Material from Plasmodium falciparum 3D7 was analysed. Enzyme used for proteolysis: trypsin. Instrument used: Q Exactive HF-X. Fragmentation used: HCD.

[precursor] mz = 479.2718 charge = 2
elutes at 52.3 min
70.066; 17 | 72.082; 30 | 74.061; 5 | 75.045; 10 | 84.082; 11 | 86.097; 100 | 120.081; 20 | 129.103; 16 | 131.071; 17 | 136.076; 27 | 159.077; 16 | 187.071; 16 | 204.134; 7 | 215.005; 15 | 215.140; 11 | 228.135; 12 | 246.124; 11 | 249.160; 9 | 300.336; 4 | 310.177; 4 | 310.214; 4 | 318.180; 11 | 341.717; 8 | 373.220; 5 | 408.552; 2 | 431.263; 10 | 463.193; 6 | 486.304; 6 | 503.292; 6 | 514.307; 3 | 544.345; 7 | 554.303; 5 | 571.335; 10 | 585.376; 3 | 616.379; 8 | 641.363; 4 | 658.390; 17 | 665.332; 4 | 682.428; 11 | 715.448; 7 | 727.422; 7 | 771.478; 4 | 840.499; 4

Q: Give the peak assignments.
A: 204.134 -> y2, 318.180 -> y3, 431.263 -> y4, 544.345 -> y5, 658.390 -> y6, 771.478 -> y7, 187.071 -> b2, 129.103 -> y1-H2O, 641.363 -> y6-NH3, 159.077 -> a2, 84.082 -> immonium K-NH3, 86.097 -> immonium L/I

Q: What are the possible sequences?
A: DAINILNGK - 99%

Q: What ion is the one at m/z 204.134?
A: m/z 204.134, ion y2, the last 2 residues (GK), charge 1+.

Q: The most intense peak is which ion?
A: The ion observed at m/z 86.097 is immonium L/I. It represents the immonium ion of leucine or isoleucine.